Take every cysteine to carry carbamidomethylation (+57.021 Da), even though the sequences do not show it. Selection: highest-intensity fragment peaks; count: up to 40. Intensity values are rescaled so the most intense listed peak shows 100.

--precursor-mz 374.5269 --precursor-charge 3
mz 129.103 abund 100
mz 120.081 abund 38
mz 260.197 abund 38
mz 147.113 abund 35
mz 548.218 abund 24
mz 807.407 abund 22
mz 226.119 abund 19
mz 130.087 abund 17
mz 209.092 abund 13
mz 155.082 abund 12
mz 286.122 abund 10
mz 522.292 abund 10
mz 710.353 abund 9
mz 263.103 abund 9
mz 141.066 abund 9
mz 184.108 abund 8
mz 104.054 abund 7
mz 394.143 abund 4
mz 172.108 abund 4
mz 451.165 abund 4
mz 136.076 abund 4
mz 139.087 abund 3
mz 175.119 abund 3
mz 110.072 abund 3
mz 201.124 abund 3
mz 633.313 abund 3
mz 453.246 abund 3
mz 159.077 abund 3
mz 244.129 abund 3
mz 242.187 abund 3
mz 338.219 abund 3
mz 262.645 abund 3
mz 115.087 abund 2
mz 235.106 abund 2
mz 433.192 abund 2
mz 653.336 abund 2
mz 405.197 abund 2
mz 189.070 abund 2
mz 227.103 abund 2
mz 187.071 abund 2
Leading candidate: ADKPGMFDLK
Posterior probability: 0.99
Could also be: none close
Modified residues: none | Molecular formula: C50H80N12O15S | Theoretical neutral mass: 1120.5587 Da | Mass error: +0.2 ppm | Share of listed intensity explained: 85% | Bonds covered: 7 of 9 | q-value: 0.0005 | Protein match: ACB domain-containing protein (NCU06346, Q7S9W0) | Position in protein: 42-51
Annotation:
y1 +K: 147.113
y2 +L: 260.197
y4 +FD: 522.292
y5 +M: 653.336
y6 +G: 710.353
y7 +P: 807.407
b2 +AD: 187.071
y1-H2O: 129.103
y1-NH3: 130.087
y2-H2O: 242.187
b5-H2O++: 226.119
a2: 159.077
PG internal: 155.082
GM internal: 189.070
FD-CO internal: 235.106
DK internal: 244.129
FD internal: 263.103
PGM internal: 286.122
MFD internal: 394.143
PGMF internal: 433.192
GMFD internal: 451.165
PGMFD internal: 548.218
M immonium: 104.054
F immonium: 120.081

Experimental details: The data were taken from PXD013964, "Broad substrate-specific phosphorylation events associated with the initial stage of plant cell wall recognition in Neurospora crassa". The sample originates from Neurospora crassa. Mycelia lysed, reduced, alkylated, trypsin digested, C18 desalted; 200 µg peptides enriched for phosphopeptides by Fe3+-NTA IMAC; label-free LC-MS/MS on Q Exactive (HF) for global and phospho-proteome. The sample: strain: FGSC 2489; genotype: wild type; medium: Vogel's salts, pre-grown on 2% sucrose; treatment: cellobiose; dose: 0.5%; time: 2 minute. Digestion protease: trypsin.